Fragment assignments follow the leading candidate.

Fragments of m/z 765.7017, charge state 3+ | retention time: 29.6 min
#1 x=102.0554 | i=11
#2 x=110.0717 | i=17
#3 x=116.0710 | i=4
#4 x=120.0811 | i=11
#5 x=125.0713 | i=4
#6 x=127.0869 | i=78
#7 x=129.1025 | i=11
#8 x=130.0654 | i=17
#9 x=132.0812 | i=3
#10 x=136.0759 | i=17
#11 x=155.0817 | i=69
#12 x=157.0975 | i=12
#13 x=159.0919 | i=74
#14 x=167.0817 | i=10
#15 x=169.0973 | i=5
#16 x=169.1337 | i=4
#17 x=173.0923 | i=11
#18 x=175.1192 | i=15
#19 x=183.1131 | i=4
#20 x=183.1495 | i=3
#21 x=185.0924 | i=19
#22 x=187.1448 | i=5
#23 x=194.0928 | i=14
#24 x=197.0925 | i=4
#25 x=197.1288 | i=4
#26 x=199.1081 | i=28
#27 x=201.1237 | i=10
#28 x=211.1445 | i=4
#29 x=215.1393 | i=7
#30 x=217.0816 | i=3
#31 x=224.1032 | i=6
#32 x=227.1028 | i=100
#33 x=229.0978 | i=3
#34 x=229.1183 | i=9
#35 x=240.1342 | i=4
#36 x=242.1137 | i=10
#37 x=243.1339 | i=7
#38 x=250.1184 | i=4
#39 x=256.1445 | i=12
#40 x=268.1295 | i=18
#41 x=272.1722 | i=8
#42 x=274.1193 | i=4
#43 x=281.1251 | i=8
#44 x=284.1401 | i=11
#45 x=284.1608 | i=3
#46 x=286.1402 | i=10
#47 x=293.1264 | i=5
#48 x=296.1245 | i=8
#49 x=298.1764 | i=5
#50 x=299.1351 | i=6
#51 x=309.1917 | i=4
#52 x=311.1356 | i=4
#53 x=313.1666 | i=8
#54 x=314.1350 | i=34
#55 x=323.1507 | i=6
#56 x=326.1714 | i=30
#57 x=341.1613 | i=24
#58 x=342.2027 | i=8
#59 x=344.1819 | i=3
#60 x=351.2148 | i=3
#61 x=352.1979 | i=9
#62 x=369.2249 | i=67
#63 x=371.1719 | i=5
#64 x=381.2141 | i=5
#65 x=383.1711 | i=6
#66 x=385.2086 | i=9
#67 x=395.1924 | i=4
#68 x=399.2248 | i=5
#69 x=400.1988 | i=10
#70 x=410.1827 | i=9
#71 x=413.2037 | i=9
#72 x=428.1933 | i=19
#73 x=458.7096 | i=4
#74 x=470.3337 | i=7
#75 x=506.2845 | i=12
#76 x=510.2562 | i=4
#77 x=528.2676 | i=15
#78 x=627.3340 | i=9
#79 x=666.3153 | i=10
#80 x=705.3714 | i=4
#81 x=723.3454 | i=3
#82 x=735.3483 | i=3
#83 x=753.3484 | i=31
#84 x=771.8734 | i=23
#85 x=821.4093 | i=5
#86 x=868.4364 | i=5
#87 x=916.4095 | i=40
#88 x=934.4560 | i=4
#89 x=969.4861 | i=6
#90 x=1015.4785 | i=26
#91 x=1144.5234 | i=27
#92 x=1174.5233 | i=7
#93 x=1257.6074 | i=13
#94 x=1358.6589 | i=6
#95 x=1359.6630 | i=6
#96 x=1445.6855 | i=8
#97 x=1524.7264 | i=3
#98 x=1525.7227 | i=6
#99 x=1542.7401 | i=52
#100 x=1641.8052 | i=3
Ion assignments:
175.1192  y1
272.1722  y2
369.2249  y3
506.2845  y4
666.3153  y5
916.4095  y7
458.7096  y7^2
1015.4785  y8
1144.5234  y9
1257.6074  y10
1358.6589  y11
1445.6855  y12
723.3454  y12^2
771.8734  y13^2
1641.8052  y14
821.4093  y14^2
934.4560  y16^2
155.0817  b2
341.1613  b3
428.1933  b4
1542.7401  b14
351.2148  y3-H2O
352.1979  y3-NH3
1525.7227  y13-NH3
323.1507  b3-H2O
410.1827  b4-H2O
735.3483  b7-H2O
1524.7264  b14-H2O
127.0869  a2
313.1666  a3
400.1988  a4
157.0975  internal SP-CO
167.0817  internal SP-H2O
169.1337  internal VP-CO
185.0924  internal SP
187.1448  internal TL-CO
197.1288  internal VP
199.1081  internal PE-CO
201.1237  internal EV-CO
215.1393  internal TL
227.1028  internal PE
229.1183  internal EV
243.1339  internal LE
256.1445  internal PW-CO
268.1295  internal PST-H2O
274.1193  internal WS
284.1401  internal PW
284.1608  internal VPS
286.1402  internal PST
296.1245  internal SPE-H2O
314.1350  internal SPE
326.1714  internal PEV
342.2027  internal LEV
344.1819  internal TLE
371.1719  internal PWS
385.2086  internal VPST
399.2248  internal PSTL
413.2037  internal SPEV
510.2562  internal PEVPS
528.2676  internal PSTLE
627.3340  internal PSTLEV
102.0554  imm E
110.0717  imm H
136.0759  imm Y
159.0919  imm W
1359.6630  y11 iso1
Putative peptide: GPWSPEVPSTLEVYSC(cam)HPPR - 0.99
Mass error: +1.9 ppm | Intensity explained: 83% | Backbone bonds with an ion: 17 of 19 | Taxon: Homo sapiens | Measured neutral mass: 2294.083 Da | Stretches of unproven order: G1-P2, P5-E6

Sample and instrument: The sample was prepared from Homo sapiens. Sample details: strain: EBV-transformed B-lymphoblastoid cell line; material: cells; medium: RPMI with 10% fetal calf serum; extract: HLA-DQ bound peptides, anti-DQ affinity purification and acid elution; method: nano-LC C18, Q Exactive data-dependent acquisition, positive mode. Note that fragmentation was by HCD.